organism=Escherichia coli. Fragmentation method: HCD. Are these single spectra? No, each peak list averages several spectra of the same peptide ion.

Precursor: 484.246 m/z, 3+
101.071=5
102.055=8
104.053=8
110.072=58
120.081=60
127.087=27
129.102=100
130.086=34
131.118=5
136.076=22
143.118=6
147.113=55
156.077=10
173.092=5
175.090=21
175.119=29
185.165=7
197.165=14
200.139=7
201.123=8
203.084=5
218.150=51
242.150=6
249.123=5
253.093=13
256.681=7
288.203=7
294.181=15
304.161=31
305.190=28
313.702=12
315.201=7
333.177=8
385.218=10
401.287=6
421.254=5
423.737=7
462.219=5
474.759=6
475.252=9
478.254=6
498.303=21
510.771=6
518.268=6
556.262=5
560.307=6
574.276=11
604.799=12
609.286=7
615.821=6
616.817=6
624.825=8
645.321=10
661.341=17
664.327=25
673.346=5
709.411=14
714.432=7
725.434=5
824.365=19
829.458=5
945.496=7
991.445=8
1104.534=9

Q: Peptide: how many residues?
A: It contains 13 residues.

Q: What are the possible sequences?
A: AMEVSSHGLVQHR (confidence 99%)

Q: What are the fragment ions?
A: y(1) (175.119), y(6) (709.411), y(7)++ (423.737), y(9)++ (510.771), y(10)++ (560.307), y(11)++ (624.825), b(2) (203.084), y(11)-H2O++ (615.821), a(2) (175.090), imm(Q) (101.071), imm(E) (102.055), imm(M) (104.053), imm(H) (110.072)

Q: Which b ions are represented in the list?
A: b2.

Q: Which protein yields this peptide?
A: UDP-N-acetylmuramoyl-L-alanyl-D-glutamate--2,6-diaminopimelate ligase (murE, P22188), residues 181 to 193.

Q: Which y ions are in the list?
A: y1, y6, y7, y9, y10 and y11.

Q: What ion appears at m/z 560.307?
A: For m/z 560.307, the assignment is y(10)++: the last 10 residues (VSSHGLVQHR), charge 2+.